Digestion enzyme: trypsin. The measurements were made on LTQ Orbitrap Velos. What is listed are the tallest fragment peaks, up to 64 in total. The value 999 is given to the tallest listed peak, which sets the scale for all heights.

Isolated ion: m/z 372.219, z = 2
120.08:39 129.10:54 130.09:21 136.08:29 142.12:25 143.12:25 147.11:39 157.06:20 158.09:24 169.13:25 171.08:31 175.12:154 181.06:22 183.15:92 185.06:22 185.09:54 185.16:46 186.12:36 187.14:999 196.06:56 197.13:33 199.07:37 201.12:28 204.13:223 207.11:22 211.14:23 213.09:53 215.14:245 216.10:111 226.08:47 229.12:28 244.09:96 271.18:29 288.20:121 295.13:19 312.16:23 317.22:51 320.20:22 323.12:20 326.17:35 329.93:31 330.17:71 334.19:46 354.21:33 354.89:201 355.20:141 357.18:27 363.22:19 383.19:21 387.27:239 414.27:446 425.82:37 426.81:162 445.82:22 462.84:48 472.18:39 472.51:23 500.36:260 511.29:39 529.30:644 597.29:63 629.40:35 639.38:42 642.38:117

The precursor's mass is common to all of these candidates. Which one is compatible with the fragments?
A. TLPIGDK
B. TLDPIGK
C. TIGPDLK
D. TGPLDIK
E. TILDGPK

Pick B, TLDPIGK. The b and y ions that match come to 4 for A, 8 for B, 4 for C, 2 for D and 4 for E.

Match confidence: 99%
Peak labels: 147.11 y1 | 204.13 y2 | 317.22 y3 | 414.27 y4 | 529.30 y5 | 642.38 y6 | 215.14 b2 | 330.17 b3 | 129.10 y1-H2O | 130.09 y1-NH3 | 186.12 y2-H2O | 511.29 y5-H2O | 197.13 b2-H2O | 312.16 b3-H2O | 187.14 a2 | 363.22 precursor-H2O²⁺ | 183.15 int(PI-CO) | 185.09 int(DP-CO) | 201.12 int(LD-CO) | 211.14 int(PI) | 213.09 int(DP) | 229.12 int(LD) | 326.17 int(LDP) | 383.19 int(DPIG)